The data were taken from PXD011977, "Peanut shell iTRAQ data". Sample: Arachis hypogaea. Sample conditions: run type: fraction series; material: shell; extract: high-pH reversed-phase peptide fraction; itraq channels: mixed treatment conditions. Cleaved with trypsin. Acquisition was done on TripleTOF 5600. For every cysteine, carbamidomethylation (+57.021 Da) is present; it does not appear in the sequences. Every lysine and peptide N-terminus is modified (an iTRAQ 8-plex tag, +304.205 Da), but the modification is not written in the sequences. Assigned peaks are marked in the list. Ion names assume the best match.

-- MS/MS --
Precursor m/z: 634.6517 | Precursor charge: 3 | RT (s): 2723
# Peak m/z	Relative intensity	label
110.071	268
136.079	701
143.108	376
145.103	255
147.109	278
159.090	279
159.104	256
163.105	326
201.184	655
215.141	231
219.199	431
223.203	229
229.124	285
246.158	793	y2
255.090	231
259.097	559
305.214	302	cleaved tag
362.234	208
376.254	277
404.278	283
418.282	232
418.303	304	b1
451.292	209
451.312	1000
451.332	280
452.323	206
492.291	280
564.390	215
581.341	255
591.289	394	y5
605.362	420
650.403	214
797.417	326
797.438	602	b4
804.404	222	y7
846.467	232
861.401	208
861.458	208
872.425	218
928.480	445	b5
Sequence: IYSEMIGNVMVDAR (confidence 90%)
Mods: only the fixed ones | Theoretical neutral mass: 1900.9694 Da | Mass error: -19.0 ppm | Matched intensity: 22% | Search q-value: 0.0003 | Organism: Arachis hypogaea | Neutral mass: 1900.933 Da | Residues the ladder does not order: Y2-E4, I6-G7, N8-V9, M10-D12, A13-R14